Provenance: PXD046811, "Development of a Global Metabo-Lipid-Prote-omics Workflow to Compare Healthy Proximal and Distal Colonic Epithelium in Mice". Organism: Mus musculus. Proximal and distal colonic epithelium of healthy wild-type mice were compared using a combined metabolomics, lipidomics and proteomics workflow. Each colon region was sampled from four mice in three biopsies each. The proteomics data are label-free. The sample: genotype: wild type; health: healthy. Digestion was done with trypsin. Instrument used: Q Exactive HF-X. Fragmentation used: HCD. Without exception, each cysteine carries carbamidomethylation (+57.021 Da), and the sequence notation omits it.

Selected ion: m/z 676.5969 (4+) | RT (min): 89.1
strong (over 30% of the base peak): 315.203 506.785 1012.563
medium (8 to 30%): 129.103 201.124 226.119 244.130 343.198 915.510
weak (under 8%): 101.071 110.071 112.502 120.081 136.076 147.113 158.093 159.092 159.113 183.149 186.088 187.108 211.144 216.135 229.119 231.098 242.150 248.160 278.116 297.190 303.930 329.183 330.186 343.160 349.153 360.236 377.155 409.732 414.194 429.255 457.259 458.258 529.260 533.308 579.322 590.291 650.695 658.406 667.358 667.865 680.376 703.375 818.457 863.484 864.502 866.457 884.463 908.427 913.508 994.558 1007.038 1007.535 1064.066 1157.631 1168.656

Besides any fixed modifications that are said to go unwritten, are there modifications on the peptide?
Negative.

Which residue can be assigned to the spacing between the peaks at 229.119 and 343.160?
Measured gap 114.041 versus residue mass 114.043: a match to asparagine (N).

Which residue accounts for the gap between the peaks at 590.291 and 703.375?
They sit 113.084 apart, and that matches leucine or isoleucine (L/I) (residue mass 113.084).

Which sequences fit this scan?
DINAYNGETPTEKLPFPIIDDKGR (almost certain, 99%)

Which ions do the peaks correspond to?
y(3)	360.24
y(4)+++	159.09
y(5)	590.29
y(6)	703.38
y(8)	913.51
y(8)++	457.26
y(10)	1157.63
y(10)++	579.32
y(15)++	863.48
y(18)++	1007.04
y(19)++	1064.07
b(2)	229.12
b(3)	343.16
b(4)	414.19
y(1)-NH3	158.09
a(2)	201.12
F immonium	120.08
Y immonium	136.08
y(18)++ 13C	1007.54